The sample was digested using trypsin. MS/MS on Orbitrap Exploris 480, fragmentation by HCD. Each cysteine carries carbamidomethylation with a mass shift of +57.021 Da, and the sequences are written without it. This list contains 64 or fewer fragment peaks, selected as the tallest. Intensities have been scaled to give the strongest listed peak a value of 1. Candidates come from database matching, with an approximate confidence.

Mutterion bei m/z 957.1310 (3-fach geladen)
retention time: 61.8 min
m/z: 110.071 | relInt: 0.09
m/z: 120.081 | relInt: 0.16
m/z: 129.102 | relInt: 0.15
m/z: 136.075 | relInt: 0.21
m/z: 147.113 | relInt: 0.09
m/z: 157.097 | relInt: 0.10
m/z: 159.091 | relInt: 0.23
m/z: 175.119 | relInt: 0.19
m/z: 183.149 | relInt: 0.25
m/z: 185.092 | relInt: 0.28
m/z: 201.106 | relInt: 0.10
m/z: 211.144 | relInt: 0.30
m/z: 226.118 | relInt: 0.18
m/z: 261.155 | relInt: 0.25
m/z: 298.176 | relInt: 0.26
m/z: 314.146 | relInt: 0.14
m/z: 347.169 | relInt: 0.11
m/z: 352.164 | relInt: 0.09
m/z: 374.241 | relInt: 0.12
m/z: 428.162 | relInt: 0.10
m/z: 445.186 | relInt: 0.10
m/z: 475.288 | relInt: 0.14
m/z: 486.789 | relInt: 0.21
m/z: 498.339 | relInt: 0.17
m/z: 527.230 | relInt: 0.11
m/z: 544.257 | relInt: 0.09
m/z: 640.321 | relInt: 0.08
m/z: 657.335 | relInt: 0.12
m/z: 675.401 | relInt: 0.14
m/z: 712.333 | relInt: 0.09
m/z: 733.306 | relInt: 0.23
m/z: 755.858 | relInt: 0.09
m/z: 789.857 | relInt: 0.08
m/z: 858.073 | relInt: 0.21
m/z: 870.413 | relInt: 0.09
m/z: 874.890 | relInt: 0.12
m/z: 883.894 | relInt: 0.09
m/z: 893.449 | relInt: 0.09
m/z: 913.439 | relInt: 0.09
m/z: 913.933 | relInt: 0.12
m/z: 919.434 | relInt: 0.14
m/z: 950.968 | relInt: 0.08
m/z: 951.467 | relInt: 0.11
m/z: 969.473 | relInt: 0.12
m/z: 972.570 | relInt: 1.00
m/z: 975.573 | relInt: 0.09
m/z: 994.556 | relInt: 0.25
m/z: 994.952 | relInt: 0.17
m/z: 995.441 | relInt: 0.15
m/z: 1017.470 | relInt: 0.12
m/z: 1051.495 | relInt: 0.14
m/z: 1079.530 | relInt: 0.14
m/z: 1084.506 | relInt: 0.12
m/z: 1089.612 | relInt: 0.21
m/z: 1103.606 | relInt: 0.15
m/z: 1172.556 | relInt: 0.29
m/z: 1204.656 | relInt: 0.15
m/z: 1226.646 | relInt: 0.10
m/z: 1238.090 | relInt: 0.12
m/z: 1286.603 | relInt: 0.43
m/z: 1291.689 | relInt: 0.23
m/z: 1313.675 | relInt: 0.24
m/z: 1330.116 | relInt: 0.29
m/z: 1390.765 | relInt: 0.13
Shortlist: unknown